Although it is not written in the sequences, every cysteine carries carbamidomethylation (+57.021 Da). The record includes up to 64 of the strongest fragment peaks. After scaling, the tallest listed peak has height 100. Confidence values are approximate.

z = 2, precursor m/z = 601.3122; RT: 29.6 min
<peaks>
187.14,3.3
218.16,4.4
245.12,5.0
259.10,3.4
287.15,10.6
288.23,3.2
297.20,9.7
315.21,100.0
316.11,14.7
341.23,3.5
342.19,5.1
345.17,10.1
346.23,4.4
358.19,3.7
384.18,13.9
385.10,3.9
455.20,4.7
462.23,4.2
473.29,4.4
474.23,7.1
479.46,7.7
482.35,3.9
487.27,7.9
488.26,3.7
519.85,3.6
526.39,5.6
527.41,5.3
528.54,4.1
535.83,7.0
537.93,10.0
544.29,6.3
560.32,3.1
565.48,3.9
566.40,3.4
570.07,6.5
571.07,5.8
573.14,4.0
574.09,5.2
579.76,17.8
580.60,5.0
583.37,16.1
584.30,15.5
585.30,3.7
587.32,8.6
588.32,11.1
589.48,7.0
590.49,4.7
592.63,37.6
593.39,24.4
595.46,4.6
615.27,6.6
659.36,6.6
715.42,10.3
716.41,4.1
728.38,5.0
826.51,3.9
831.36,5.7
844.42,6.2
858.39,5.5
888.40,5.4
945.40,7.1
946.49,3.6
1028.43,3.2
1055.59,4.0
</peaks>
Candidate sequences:
  DELEGALQQAK: 90%
Mods: none; Precursor error: +9.3 ppm; Intensity explained: 23%; Bond coverage: 9 of 10; Peptide ends: one end was not made by the enzyme; Order taken from the database: D1-E2
Fragment assignments:
prec-H2O(2+)	592.63
y7	715.42
y5	587.32
b4	487.27
y4	474.23
b6	615.27
b5	544.29
y8	844.42
b7	728.38
b2	245.12
y3	346.23
y2	218.16
y7 13C	716.41
b10	1055.59
y8-H2O	826.51
b3	358.19

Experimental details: Recorded for this sample: run type: standard; material: synthetic tryptic peptide pool. The instrument in this experiment was Orbitrap Fusion ETD; ions were fragmented by CID. Expect fragment mass errors of up to 0.5 m/z. Sample: chemically synthesised peptides.